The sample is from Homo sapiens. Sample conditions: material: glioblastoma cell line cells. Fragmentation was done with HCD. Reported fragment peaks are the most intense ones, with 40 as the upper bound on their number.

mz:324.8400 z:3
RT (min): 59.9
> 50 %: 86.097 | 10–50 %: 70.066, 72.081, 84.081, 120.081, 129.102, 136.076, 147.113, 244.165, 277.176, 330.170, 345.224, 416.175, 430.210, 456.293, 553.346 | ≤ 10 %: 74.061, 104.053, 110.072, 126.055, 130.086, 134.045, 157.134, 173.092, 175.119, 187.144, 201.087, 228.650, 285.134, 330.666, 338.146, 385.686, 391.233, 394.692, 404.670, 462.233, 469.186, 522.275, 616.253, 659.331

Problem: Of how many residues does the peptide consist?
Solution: 8 residues long.

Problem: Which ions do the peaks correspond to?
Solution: 147.113 is y1+ +K; 74.061 is y1++; 244.165 is y2+ +P; 391.233 is y3+ +F; 522.275 is y4+ +M; 659.331 is y5+ +H; 330.170 is y5++; 394.692 is y6++ +E; 430.210 is y7++ +A; 129.102 is y1-H2O+; 130.086 is y1-NH3+; 385.686 is y6-H2O++; 157.134 is a2+; 173.092 is internal AE-CO; 201.087 is internal AE; 338.146 is internal AEH; 416.175 is internal HMF; 469.186 is internal AEHM; 70.066 is immonium P; 84.081 is immonium K-NH3; 86.097 is immonium L/I; 104.053 is immonium M; 110.072 is immonium H; 120.081 is immonium F

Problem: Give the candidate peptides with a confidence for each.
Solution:
* LAEHMFPK (99%)

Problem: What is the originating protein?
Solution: Armadillo repeat-containing X-linked protein 3 (ARMCX3, Q9UH62), residues 369 to 376.

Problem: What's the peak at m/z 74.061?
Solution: The ion y1++ gives the peak at m/z 74.061; it corresponds to the last residue (K), charge 2+.